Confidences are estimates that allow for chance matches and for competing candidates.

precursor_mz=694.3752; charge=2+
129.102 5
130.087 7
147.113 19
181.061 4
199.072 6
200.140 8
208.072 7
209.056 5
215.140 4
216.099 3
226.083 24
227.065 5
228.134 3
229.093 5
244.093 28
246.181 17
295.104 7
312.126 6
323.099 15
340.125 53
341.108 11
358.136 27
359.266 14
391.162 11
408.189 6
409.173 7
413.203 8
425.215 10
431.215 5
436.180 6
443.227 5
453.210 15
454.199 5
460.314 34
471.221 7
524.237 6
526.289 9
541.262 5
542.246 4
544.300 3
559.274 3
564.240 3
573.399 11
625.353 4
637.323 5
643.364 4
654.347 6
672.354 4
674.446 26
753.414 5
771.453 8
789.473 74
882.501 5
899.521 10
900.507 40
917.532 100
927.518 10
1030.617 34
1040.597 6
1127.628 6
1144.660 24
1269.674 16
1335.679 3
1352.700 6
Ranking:
1) ENNLQDTITLVK 99%
Elemental formula: C59H102N16O22; Calculated monoisotopic mass: 1386.7355 Da; Precursor mass error: +0.3 ppm; Explained intensity: 75%; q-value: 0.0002; Species: Trichoplusia ni; Observed mass: 1386.736 Da
Marked peaks: 147.113 = y1, 246.181 = y2, 359.266 = y3, 460.314 = y4, 573.399 = y5, 674.446 = y6, 789.473 = y7, 917.532 = y8, 1030.617 = y9, 1144.660 = y10, 244.093 = b2, 358.136 = b3, 471.221 = b4, 129.102 = y1-18, 130.087 = y1-17, 899.521 = y8-18, 900.507 = y8-17, 1127.628 = y10-17, 226.083 = b2-18, 227.065 = b2-17, 340.125 = b3-18, 341.108 = b3-17, 453.210 = b4-18, 454.199 = b4-17, 216.099 = a2, 443.227 = a4, 200.140 = int NL-28, 215.140 = int TI, 228.134 = int NL, 229.093 = int NN, 431.215 = int DTIT

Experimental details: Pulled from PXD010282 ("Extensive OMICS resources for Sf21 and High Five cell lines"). Organisms in this study: Spodoptera frugiperda and Trichoplusia ni. Peptides were generated by digestion with trypsin. These are deconvoluted peaks, so an ion of higher charge, the precursor included, can appear at its 1+ m/z.